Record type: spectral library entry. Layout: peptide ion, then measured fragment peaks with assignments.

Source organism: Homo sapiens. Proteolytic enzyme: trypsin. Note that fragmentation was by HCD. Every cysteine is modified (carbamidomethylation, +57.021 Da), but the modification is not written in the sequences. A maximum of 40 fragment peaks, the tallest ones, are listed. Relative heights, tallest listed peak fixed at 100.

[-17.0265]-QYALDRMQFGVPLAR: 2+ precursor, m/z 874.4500
| 158.092 | 8 | y1-NH3
| 175.119 | 41 | y1
| 183.149 | 14 | int(PL-CO)
| 186.124 | 5 |
| 211.144 | 14 | int(PL)
| 229.131 | 8 | y2-NH3
| 246.156 | 6 | y2
| 282.181 | 12 | int(PLA)
| 300.157 | 5 | int(ALD)
| 346.140 | 8 | b3
| 368.193 | 10 |
| 396.260 | 6 |
| 431.230 | 6 | a4
| 439.271 | 29 | y4-NH3
| 456.293 | 55 | y4
| 459.223 | 8 | b4
| 555.363 | 5 | y5
| 579.317 | 10 | y10-NH3^2
| 587.829 | 100 | y10^2
| 612.382 | 23 | y6
| 713.326 | 7 | b6-NH3
| 719.367 | 5 |
| 730.350 | 12 | b6
| 759.452 | 21 | y7
| 865.448 | 6 | parent-H2O^2
| 865.946 | 9 | parent-NH3^2
| 870.485 | 5 | y8-NH3
| 887.509 | 14 | y8
| 989.450 | 10 | b8
| 1018.550 | 27 | y9
| 1036.577 | 6 |
| 1157.624 | 5 | y10-NH3
| 1193.531 | 14 | b10
| 1264.615 | 27 | a11
| 1272.652 | 6 | y11-NH3
| 1292.610 | 34 | b11
| 1474.739 | 5 |
| 1502.749 | 5 | b13
| 1545.784 | 13 | a14
| 1573.793 | 12 | b14
ID confidence: 99%

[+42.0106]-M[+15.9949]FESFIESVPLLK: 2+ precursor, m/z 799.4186
| 116.070 | 6 |
| 120.081 | 19 | immonium F
| 126.055 | 14 |
| 129.102 | 8 | y1-H2O
| 136.076 | 7 |
| 143.118 | 6 |
| 147.113 | 11 | y1
| 183.150 | 6 | int(PL-CO)
| 211.145 | 13 | int(PL)
| 216.098 | 6 |
| 217.098 | 7 | int(SF-H2O)
| 227.118 | 31 |
| 235.109 | 5 | int(SF)
| 245.129 | 12 |
| 255.113 | 7 |
| 260.197 | 14 | y2
| 273.124 | 17 | b2-CH4SO
| 291.116 | 31 |
| 309.126 | 24 | a2
| 319.111 | 36 | b2-H2O
| 324.229 | 8 | int(PLL)
| 337.122 | 17 | b2
| 402.168 | 13 | b3-CH4SO
| 438.172 | 11 | a3
| 448.155 | 7 | b3-H2O
| 459.227 | 6 |
| 466.164 | 37 | b3
| 470.334 | 100 | y4
| 535.185 | 15 | b4-H2O
| 553.199 | 11 | b4
| 569.407 | 8 | y5
| 656.436 | 14 | y6
| 682.252 | 11 | b5-H2O
| 785.478 | 25 | y7
| 813.361 | 8 |
| 898.566 | 24 | y8
| 1045.629 | 18 | y9
| 1132.660 | 43 | y10
| 1261.703 | 25 | y11
| 1408.810 | 7 |
ID confidence: 90%